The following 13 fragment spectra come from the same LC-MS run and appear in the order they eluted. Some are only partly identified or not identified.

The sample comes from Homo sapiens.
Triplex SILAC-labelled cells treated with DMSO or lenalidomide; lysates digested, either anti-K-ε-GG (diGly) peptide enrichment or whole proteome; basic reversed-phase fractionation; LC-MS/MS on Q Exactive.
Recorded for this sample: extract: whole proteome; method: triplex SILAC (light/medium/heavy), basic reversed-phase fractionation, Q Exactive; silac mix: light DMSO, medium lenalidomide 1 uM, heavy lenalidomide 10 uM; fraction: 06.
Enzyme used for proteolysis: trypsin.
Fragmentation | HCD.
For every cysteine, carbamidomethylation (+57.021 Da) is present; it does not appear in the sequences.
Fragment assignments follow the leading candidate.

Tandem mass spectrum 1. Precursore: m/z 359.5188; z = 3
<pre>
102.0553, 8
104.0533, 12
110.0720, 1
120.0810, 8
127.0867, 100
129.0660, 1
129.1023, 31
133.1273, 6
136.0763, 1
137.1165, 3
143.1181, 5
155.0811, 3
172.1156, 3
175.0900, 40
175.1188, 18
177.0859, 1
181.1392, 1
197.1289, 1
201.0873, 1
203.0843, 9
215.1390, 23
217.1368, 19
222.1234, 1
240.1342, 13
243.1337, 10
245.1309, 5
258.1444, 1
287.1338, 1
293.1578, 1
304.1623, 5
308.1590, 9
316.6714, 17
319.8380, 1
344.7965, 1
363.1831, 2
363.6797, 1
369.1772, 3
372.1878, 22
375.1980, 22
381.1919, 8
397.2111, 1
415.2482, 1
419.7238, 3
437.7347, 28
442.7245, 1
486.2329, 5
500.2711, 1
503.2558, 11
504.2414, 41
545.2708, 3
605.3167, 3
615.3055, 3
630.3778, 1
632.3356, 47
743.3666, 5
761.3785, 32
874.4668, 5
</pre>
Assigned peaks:
m/z 175.1188: y_1+
m/z 304.1623: y_2+
m/z 375.1980: y_3+
m/z 504.2414: y_4+
m/z 632.3356: y_5+
m/z 316.6714: y_5++
m/z 761.3785: y_6+
m/z 381.1919: y_6++
m/z 874.4668: y_7+
m/z 437.7347: y_7++
m/z 503.2558: y_8++
m/z 203.0843: b_2+
m/z 287.1338: y_2-NH3+
m/z 486.2329: y_4-H2O+
m/z 615.3055: y_5-NH3+
m/z 308.1590: y_5-NH3++
m/z 743.3666: y_6-H2O+
m/z 372.1878: y_6-H2O++
m/z 175.0900: a_2+
m/z 201.0873: int(EA)
m/z 215.1390: int(LE-CO)
m/z 217.1368: int(ML-CO)
m/z 240.1342: int(EK-H2O)
m/z 243.1337: int(LE)
m/z 245.1309: int(ML)
m/z 258.1444: int(EK)
m/z 500.2711: int(LEKE)
m/z 102.0553: imm. E
m/z 104.0533: imm. M
Proposed sequence: AMLEKEAER 0.99

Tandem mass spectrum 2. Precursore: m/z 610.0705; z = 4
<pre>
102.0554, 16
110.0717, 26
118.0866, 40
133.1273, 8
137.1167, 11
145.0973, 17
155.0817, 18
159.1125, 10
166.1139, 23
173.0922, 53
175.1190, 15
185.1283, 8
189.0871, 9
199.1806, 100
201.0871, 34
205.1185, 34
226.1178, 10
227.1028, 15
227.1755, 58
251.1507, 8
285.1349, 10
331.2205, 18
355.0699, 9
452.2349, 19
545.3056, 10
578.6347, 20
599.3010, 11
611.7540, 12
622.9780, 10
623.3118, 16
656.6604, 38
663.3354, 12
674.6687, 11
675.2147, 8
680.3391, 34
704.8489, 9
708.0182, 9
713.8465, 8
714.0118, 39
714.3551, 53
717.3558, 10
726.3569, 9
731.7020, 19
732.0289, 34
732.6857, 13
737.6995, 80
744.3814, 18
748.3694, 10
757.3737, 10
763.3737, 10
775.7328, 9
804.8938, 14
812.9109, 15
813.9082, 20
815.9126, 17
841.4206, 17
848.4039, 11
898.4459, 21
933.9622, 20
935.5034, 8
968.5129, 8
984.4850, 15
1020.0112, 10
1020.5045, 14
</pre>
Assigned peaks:
m/z 175.1190: y_1+
m/z 331.2205: y_2+
m/z 166.1139: y_2++
m/z 452.2349: y_8++
m/z 744.3814: y_14++
m/z 812.9109: y_15++
m/z 841.4206: y_16++
m/z 898.4459: y_17++
m/z 599.3010: y_17+++
m/z 933.9622: y_18++
m/z 622.9780: y_18+++
m/z 984.4850: y_19++
m/z 656.6604: y_19+++
m/z 1020.0112: y_20++
m/z 680.3391: y_20+++
m/z 737.6995: y_22+++
m/z 227.1755: b_2+
m/z 199.1806: a_2+
m/z 145.0973: int(AT-CO)
m/z 155.0817: int(AT-H2O)
m/z 173.0922: int(AT)
m/z 185.1283: int(LA)
m/z 102.0554: imm. E
m/z 110.0717: imm. H
m/z 623.3118: y_18+++ isotope
m/z 1020.5045: y_20++ isotope
Proposed sequence: LLATATANGHGLKGNDESAGLDRR 0.99

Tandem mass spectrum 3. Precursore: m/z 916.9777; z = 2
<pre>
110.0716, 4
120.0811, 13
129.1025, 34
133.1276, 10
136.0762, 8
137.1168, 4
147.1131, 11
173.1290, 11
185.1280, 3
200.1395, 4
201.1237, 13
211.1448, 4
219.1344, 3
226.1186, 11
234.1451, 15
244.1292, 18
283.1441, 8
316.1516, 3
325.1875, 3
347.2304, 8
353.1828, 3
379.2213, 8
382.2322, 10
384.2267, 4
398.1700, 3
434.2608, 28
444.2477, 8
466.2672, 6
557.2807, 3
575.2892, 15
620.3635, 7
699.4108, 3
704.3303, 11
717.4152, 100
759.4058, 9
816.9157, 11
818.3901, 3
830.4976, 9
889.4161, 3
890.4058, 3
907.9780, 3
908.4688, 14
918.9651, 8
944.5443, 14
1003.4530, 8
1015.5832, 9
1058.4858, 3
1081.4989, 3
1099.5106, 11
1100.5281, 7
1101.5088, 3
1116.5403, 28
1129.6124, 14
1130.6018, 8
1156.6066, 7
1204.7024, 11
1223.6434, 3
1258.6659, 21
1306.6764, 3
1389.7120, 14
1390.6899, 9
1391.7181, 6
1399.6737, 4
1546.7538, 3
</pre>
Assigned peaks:
m/z 147.1131: y_1+
m/z 234.1451: y_2+
m/z 347.2304: y_3+
m/z 434.2608: y_4+
m/z 620.3635: y_6+
m/z 717.4152: y_7+
m/z 830.4976: y_8+
m/z 944.5443: y_9+
m/z 1015.5832: y_10+
m/z 1129.6124: y_11+
m/z 1258.6659: y_12+
m/z 1389.7120: y_13+
m/z 759.4058: y_14++
m/z 816.9157: y_15++
m/z 201.1237: b_2+
m/z 316.1516: b_3+
m/z 444.2477: b_4+
m/z 575.2892: b_5+
m/z 704.3303: b_6+
m/z 889.4161: b_8+
m/z 1003.4530: b_9+
m/z 1116.5403: b_10+
m/z 129.1025: y_1-H2O+
m/z 699.4108: y_7-H2O+
m/z 557.2807: b_5-H2O+
m/z 1099.5106: b_10-NH3+
m/z 173.1290: a_2+
m/z 907.9780: precursor-H2O++
m/z 908.4688: precursor-NH3++
m/z 211.1448: int(IP)
m/z 244.1292: int(DK)
m/z 325.1875: int(NIP)
Proposed sequence: SLDKMENANIPSVSLSK 0.99

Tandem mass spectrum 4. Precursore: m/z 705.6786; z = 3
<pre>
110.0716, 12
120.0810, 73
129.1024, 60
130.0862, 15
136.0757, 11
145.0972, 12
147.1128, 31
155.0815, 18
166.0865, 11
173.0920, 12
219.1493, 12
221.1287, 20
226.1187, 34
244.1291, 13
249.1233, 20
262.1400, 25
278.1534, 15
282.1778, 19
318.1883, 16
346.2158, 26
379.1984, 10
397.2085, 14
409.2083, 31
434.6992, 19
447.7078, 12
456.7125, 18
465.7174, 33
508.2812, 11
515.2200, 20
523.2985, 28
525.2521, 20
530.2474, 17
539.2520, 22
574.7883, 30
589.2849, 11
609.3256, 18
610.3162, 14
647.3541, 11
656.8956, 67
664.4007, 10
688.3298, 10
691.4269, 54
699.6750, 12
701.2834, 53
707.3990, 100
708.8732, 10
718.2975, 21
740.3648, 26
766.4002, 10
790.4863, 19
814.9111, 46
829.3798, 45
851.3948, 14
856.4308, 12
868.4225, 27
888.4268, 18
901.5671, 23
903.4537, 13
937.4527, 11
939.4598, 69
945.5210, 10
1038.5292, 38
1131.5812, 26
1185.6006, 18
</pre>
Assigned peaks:
m/z 147.1128: y_1+
m/z 262.1400: y_2+
m/z 409.2083: y_3+
m/z 508.2812: y_4+
m/z 609.3256: y_5+
m/z 740.3648: y_6+
m/z 868.4225: y_7+
m/z 939.4598: y_8+
m/z 1038.5292: y_9+
m/z 1185.6006: y_10+
m/z 515.2200: b_4+
m/z 701.2834: b_6+
m/z 829.3798: b_7+
m/z 465.7174: b_8++
m/z 539.2520: b_9++
m/z 688.3298: b_12++
m/z 129.1024: y_1-H2O+
m/z 130.0862: y_1-NH3+
m/z 244.1291: y_2-H2O+
m/z 851.3948: y_7-NH3+
m/z 456.7125: b_8-H2O++
m/z 530.2474: b_9-H2O++
m/z 699.6750: precursor-H2O+++
m/z 221.1287: int(TF-CO)
m/z 249.1233: int(TF)
m/z 120.0810: imm. F
Proposed sequence: NREDGEKTFVAQMTVFDK 0.99

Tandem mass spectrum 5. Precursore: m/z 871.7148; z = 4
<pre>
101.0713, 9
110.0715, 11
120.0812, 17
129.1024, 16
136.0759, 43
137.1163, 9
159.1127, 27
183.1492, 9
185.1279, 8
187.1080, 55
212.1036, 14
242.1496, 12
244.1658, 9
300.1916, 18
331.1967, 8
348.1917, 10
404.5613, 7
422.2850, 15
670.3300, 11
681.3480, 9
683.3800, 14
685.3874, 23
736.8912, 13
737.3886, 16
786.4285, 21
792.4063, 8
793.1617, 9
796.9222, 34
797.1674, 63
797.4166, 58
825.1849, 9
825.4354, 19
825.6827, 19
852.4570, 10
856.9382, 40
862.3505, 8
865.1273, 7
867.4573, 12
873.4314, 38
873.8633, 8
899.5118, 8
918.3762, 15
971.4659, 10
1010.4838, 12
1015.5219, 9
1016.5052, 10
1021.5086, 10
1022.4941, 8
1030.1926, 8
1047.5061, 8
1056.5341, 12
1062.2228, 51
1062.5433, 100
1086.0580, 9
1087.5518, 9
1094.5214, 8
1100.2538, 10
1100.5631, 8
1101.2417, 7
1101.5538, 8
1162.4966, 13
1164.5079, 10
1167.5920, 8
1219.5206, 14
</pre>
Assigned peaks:
m/z 244.1658: y_2+
m/z 331.1967: y_3+
m/z 685.3874: y_6+
m/z 786.4285: y_7+
m/z 899.5118: y_8+
m/z 856.9382: y_16++
m/z 1021.5086: y_19++
m/z 681.3480: y_19+++
m/z 1062.2228: y_29+++
m/z 825.1849: y_30++++
m/z 187.1080: b_2+
m/z 300.1916: b_3+
m/z 129.1024: y_1-H2O+
m/z 159.1127: a_2+
m/z 867.4573: precursor-NH3++++
m/z 101.0713: imm. Q
m/z 136.0759: imm. Y
m/z 825.4354: y_30++++ isotope
m/z 825.6827: y_30++++ 2nd isotope
Proposed sequence: SVIPNIDKNAVYKESLPVSGEESQLTPEKSPK 0.90

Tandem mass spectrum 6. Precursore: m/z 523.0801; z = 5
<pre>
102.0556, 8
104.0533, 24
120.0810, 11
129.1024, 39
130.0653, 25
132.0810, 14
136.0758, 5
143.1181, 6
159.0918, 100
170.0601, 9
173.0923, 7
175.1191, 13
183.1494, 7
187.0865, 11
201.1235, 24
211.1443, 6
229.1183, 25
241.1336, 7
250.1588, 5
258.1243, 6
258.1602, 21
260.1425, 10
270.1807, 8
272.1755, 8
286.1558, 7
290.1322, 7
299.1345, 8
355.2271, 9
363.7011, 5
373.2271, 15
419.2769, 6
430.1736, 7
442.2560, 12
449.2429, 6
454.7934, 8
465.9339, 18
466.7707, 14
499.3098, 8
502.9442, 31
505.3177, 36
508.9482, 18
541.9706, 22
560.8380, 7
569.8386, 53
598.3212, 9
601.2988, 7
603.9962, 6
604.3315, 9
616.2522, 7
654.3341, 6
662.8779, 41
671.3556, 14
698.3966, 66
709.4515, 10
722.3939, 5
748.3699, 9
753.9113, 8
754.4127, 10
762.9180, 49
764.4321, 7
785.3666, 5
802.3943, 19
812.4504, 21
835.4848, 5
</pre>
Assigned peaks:
m/z 175.1191: y_1+
m/z 499.3098: y_4+
m/z 250.1588: y_4++
m/z 709.4515: y_6+
m/z 355.2271: y_6++
m/z 419.2769: y_7++
m/z 454.7934: y_8++
m/z 505.3177: y_9++
m/z 569.8386: y_10++
m/z 662.8779: y_11++
m/z 442.2560: y_11+++
m/z 698.3966: y_12++
m/z 465.9339: y_12+++
m/z 762.9180: y_13++
m/z 508.9482: y_13+++
m/z 812.4504: y_14++
m/z 541.9706: y_14+++
m/z 603.9962: y_15+++
m/z 260.1425: b_2+
m/z 373.2271: b_3+
m/z 671.3556: b_6+
m/z 802.3943: b_7+
m/z 560.8380: y_10-H2O++
m/z 753.9113: y_13-H2O++
m/z 654.3341: b_6-NH3+
m/z 785.3666: b_7-NH3+
m/z 173.0923: int(TA)
m/z 183.1494: int(IP-CO)
m/z 201.1235: int(VE-CO)
m/z 211.1443: int(IP)
m/z 229.1183: int(VE)
m/z 258.1243: int(AW)
m/z 258.1602: int(WV-CO)
m/z 286.1558: int(WV)
m/z 299.1345: int(PSN)
m/z 430.1736: int(PSNM)
m/z 616.2522: int(PSNMW)
m/z 102.0556: imm. E
m/z 104.0533: imm. M
m/z 159.0918: imm. W
m/z 604.3315: y_15+++ isotope
m/z 754.4127: y_13-H2O++ isotope
Proposed sequence: MKIPSNMWVEAWETAKPIPARR 0.99

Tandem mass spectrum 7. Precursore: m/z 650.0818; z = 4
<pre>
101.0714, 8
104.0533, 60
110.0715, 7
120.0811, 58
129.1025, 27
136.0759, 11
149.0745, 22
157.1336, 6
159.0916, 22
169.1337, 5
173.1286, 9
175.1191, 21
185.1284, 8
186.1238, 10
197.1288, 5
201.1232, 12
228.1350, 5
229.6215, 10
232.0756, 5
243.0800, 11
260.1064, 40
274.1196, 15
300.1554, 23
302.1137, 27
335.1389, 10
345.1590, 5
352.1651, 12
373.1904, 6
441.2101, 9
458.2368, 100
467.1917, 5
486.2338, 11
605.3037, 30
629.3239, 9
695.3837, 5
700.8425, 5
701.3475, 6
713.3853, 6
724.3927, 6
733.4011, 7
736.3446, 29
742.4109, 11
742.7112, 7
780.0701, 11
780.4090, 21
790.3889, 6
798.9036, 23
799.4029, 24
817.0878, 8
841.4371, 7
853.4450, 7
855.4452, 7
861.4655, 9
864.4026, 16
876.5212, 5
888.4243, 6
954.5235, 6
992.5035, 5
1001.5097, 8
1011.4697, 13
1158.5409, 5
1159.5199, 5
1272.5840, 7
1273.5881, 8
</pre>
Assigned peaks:
m/z 175.1191: y_1+
m/z 458.2368: y_4+
m/z 229.6215: y_4++
m/z 605.3037: y_5+
m/z 736.3446: y_6+
m/z 864.4026: y_7+
m/z 1011.4697: y_8+
m/z 1158.5409: y_9+
m/z 1272.5840: y_10+
m/z 700.8425: y_11++
m/z 798.9036: y_13++
m/z 855.4452: y_14++
m/z 780.0701: y_20+++
m/z 260.1064: b_2+
m/z 373.1904: b_3+
m/z 888.4243: b_8+
m/z 1001.5097: b_9+
m/z 441.2101: y_4-NH3+
m/z 790.3889: y_13-NH3++
m/z 243.0800: b_2-NH3+
m/z 169.1337: int(PV-CO)
m/z 186.1238: int(GK)
m/z 197.1288: int(PV)
m/z 228.1350: int(LN)
m/z 733.4011: int(PVKNFF)
m/z 101.0714: imm. Q
m/z 104.0533: imm. M
m/z 120.0811: imm. F
m/z 701.3475: y_11++ isotope
m/z 780.4090: y_20+++ isotope
m/z 799.4029: y_13++ isotope
m/z 1273.5881: y_10+ isotope
Proposed sequence: MQLNSEGKIPVKNFFQMFPADR 0.99

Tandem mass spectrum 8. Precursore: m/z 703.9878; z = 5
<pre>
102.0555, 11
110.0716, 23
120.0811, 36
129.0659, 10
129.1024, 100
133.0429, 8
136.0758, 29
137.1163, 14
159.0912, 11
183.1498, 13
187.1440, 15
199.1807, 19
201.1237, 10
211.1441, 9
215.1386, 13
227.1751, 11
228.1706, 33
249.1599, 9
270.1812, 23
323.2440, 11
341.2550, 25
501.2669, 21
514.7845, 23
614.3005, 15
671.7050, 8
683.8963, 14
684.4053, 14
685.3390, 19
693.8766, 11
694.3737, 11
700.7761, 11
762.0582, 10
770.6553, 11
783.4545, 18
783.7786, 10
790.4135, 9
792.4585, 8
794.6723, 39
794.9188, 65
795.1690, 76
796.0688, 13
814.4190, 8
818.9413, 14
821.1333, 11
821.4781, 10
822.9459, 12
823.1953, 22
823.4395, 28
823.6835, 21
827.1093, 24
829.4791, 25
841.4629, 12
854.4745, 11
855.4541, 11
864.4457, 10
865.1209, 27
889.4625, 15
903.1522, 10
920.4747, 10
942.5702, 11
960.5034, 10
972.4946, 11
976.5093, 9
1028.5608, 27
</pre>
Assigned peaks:
m/z 501.2669: y_4+
m/z 829.4791: y_7+
m/z 942.5702: y_8+
m/z 693.8766: y_12++
m/z 818.9413: y_14++
m/z 854.4745: y_15++
m/z 976.5093: y_17++
m/z 694.3737: y_18+++
m/z 228.1706: b_2+
m/z 341.2550: b_3+
m/z 129.1024: y_1-H2O+
m/z 211.1441: b_2-NH3+
m/z 323.2440: b_3-H2O+
m/z 102.0555: imm. E
m/z 110.0716: imm. H
m/z 133.0429: imm. C(cam)
Proposed sequence: VKLPPQKEVITSDELMAHLGNCLLSIKPQEK 0.90

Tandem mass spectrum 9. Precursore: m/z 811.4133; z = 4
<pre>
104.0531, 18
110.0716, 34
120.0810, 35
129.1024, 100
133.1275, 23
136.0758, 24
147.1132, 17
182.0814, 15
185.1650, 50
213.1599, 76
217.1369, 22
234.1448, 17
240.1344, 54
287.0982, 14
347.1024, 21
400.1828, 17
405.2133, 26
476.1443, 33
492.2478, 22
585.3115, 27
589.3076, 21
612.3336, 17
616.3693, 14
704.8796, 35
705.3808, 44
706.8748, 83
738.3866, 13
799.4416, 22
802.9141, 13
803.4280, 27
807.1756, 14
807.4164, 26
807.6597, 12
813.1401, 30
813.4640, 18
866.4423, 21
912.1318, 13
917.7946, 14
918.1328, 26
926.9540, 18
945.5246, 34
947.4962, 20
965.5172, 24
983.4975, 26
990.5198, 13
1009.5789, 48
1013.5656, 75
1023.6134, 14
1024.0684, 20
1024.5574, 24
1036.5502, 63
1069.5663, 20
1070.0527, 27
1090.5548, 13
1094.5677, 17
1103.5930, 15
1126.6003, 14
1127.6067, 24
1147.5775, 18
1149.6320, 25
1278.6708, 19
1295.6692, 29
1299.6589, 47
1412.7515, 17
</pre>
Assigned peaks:
m/z 147.1132: y_1+
m/z 234.1448: y_2+
m/z 945.5246: y_8+
m/z 1103.5930: y_10+
m/z 926.9540: y_17++
m/z 983.4975: y_18++
m/z 917.7946: y_25+++
m/z 405.2133: b_3+
m/z 492.2478: b_4+
m/z 129.1024: y_1-H2O+
m/z 240.1344: b_2-H2O+
m/z 104.0531: imm. M
m/z 110.0716: imm. H
m/z 120.0810: imm. F
m/z 918.1328: y_25+++ isotope
Proposed sequence: EKFSPTFINNVISHTGTEHSAPAWMLLSK 0.90

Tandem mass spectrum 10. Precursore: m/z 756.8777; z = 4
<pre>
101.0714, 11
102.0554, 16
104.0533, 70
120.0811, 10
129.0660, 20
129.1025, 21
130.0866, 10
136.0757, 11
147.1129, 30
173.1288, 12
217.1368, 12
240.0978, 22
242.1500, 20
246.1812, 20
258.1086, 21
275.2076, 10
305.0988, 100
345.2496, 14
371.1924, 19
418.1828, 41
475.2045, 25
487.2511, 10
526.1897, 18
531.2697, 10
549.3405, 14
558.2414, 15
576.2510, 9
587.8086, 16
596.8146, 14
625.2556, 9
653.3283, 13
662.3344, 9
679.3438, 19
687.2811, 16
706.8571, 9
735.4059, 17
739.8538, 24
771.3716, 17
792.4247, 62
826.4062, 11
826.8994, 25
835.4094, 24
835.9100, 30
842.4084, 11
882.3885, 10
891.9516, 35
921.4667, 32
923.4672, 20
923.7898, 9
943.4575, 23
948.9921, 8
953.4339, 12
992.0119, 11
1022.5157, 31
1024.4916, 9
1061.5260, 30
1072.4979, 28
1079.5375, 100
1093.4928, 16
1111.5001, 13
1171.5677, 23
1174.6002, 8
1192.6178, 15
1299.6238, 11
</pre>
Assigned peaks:
m/z 147.1129: y_1+
m/z 275.2076: y_2+
m/z 679.3438: y_6+
m/z 842.4084: y_7+
m/z 943.4575: y_8+
m/z 1072.4979: y_9+
m/z 1171.5677: y_10+
m/z 1299.6238: y_11+
m/z 706.8571: y_12++
m/z 835.4094: y_14++
m/z 891.9516: y_15++
m/z 992.0119: y_17++
m/z 258.1086: b_2+
m/z 129.1025: y_1-H2O+
m/z 130.0866: y_1-NH3+
m/z 826.4062: y_14-H2O++
m/z 826.8994: y_14-NH3++
m/z 240.0978: b_2-H2O+
m/z 526.1897: b_5-H2O+
m/z 625.2556: b_6-H2O+
m/z 882.3885: b_8-H2O+
m/z 953.4339: b_9-H2O+
m/z 1111.5001: b_11-H2O+
m/z 102.0554: a_1+
m/z 371.1924: int(LQE)
m/z 101.0714: imm. Q
m/z 104.0533: imm. M
m/z 136.0757: imm. Y
m/z 835.9100: y_14++ isotope
Proposed sequence: EQNGDVKEAASILQELQVETYGSMEKK 0.99

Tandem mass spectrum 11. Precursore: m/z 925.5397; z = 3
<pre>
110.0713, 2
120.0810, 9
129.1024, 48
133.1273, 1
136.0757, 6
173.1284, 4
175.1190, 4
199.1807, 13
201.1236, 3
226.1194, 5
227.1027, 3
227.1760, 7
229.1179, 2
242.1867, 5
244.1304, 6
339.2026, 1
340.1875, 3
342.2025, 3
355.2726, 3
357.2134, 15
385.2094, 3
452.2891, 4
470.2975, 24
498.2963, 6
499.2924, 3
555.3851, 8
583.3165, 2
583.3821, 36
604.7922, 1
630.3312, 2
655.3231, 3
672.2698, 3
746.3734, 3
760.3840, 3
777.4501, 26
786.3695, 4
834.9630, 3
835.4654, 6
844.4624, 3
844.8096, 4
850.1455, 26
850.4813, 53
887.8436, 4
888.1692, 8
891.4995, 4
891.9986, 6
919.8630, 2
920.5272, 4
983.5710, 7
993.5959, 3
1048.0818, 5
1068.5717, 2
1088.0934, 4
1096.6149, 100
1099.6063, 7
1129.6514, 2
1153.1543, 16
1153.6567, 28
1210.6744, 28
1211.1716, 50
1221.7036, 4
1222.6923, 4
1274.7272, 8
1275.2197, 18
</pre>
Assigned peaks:
m/z 175.1190: y_1+
m/z 777.4501: y_14++
m/z 834.9630: y_15++
m/z 891.4995: y_16++
m/z 983.5710: y_18++
m/z 1048.0818: y_19++
m/z 1096.6149: y_20++
m/z 1153.1543: y_21++
m/z 1210.6744: y_22++
m/z 1274.7272: y_23++
m/z 850.1455: y_23+++
m/z 887.8436: y_24+++
m/z 227.1760: b_2+
m/z 355.2726: b_3+
m/z 470.2975: b_4+
m/z 583.3821: b_5+
m/z 993.5959: b_9+
m/z 1221.7036: b_11+
m/z 1088.0934: y_20-NH3++
m/z 452.2891: b_4-H2O+
m/z 199.1807: a_2+
m/z 555.3851: a_5+
m/z 919.8630: precursor-NH3+++
m/z 201.1236: int(DL-CO)
m/z 226.1194: int(PQ)
m/z 227.1027: int(PE)
m/z 229.1179: int(DL)
m/z 242.1867: int(LK)
m/z 244.1304: int(KD)
m/z 339.2026: int(PQL)
m/z 340.1875: int(LPE)
m/z 357.2134: int(LKD)
m/z 120.0810: imm. F
m/z 835.4654: y_15++ isotope
m/z 850.4813: y_23+++ isotope
m/z 891.9986: y_16++ isotope
m/z 1153.6567: y_21++ isotope
m/z 1211.1716: y_22++ isotope
m/z 1275.2197: y_23++ isotope
Proposed sequence: LLKDLPELALDTPRAPQLVGQFIAR 0.90

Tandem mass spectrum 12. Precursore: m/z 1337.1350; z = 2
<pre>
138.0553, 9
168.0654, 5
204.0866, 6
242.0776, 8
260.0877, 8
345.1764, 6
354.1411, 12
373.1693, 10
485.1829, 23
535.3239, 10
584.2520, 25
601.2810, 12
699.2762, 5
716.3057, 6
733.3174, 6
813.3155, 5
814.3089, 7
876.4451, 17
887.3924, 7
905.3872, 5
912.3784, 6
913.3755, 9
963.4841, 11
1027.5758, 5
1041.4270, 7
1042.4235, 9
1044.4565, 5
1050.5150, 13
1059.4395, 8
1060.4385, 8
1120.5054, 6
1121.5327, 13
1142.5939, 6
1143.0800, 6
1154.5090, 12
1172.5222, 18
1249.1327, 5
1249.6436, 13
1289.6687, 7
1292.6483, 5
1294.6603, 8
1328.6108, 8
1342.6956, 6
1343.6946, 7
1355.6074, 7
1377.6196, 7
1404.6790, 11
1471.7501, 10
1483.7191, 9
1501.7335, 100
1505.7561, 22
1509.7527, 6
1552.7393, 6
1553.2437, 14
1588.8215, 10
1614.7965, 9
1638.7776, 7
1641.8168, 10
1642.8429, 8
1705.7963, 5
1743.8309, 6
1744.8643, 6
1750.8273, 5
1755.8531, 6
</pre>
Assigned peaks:
m/z 535.3239: y_4+
m/z 876.4451: y_7+
m/z 963.4841: y_8+
m/z 1050.5150: y_9+
m/z 1121.5327: y_10+
m/z 1404.6790: y_12+
m/z 1501.7335: y_13+
m/z 1614.7965: y_14+
m/z 1743.8309: y_15+
m/z 601.2810: b_6+
m/z 716.3057: b_7+
m/z 1059.4395: b_10+
m/z 1172.5222: b_11+
m/z 1552.7393: b_14+
m/z 1483.7191: y_13-H2O+
m/z 354.1411: b_4-NH3+
m/z 485.1829: b_5-NH3+
m/z 584.2520: b_6-NH3+
m/z 699.2762: b_7-NH3+
m/z 813.3155: b_8-H2O+
m/z 814.3089: b_8-NH3+
m/z 912.3784: b_9-H2O+
m/z 913.3755: b_9-NH3+
m/z 1041.4270: b_10-H2O+
m/z 1042.4235: b_10-NH3+
m/z 1154.5090: b_11-H2O+
m/z 1328.6108: precursor-NH3++
m/z 1060.4385: b_10+ isotope
Proposed sequence: QGGQMVDDVELPPWASSPEDFLQK 0.90

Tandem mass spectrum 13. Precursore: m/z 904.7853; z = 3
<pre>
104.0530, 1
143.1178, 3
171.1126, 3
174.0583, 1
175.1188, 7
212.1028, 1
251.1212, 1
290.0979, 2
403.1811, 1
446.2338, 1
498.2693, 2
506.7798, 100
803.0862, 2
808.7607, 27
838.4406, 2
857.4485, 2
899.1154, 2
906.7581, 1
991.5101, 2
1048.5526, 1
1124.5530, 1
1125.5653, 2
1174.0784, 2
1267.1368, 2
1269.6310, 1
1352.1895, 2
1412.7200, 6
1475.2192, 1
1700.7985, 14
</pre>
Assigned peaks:
m/z 175.1188: y_1+
m/z 446.2338: y_4+
m/z 506.7798: y_9++
m/z 808.7607: y_22+++
m/z 174.0583: b_1+
m/z 1700.7985: b_15+
m/z 498.2693: y_9-NH3++
m/z 991.5101: y_18-NH3++
m/z 899.1154: precursor-NH3+++
m/z 212.1028: int(PN)
m/z 104.0530: imm. M
Proposed sequence: [Acetyl]-MDPNTIIEALRGTMDPALREAAER 0.60